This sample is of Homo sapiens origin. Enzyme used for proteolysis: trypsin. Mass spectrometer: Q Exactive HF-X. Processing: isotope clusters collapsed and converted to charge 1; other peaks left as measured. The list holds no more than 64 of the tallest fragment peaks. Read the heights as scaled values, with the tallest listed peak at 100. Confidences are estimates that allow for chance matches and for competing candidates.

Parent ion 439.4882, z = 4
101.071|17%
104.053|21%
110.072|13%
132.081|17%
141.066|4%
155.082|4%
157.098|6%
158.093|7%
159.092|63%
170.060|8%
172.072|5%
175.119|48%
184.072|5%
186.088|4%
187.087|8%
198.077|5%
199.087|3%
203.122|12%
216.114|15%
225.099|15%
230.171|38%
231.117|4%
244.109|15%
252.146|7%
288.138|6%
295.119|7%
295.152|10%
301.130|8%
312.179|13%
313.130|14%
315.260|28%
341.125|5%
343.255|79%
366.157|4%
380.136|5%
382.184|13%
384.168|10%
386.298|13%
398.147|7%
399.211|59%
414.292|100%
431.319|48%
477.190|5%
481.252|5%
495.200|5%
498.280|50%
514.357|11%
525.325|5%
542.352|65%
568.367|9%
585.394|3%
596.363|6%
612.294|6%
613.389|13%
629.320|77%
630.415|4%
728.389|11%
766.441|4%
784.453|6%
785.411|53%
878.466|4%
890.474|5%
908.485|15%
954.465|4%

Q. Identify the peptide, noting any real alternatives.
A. {"(tmt)-LAQANGWGVMVSHR": "high, 99%"}

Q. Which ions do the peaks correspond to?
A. 101.07 is imm Q | 104.05 is imm M | 110.07 is imm H | 157.10 is int GV | 158.09 is y1-17 | 159.09 is imm W | 172.07 is int NG | 175.12 is y1 | 186.09 is int AN | 203.12 is int VM-28 | 216.11 is int GW-28 | 225.10 is int SH | 230.17 is whole tag | 231.12 is int VM | 244.11 is int GW | 288.14 is int GVM | 295.15 is y2-17 | 301.13 is int GWG | 312.18 is y2 | 315.26 is a1 | 343.26 is b1 | 382.18 is y3-17 | 386.30 is a2 | 399.21 is y3 | 414.29 is b2 | 481.25 is y4-17 | 498.28 is y4 | 514.36 is a3 | 525.33 is b3-17 | 542.35 is b3 | 585.39 is a4 | 596.36 is b4-17 | 612.29 is y5-17 | 613.39 is b4 | 629.32 is y5 | 728.39 is y6 | 766.44 is b6-18 | 784.45 is b6 | 785.41 is y7 | 954.47 is y8-17

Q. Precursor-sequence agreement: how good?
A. Theory gives m/z 439.4885; the error is then -0.7 ppm.

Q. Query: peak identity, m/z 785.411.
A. m/z 785.411 is labelled y7, which refers to the last 7 residues (GVMVSHR), charge 1+.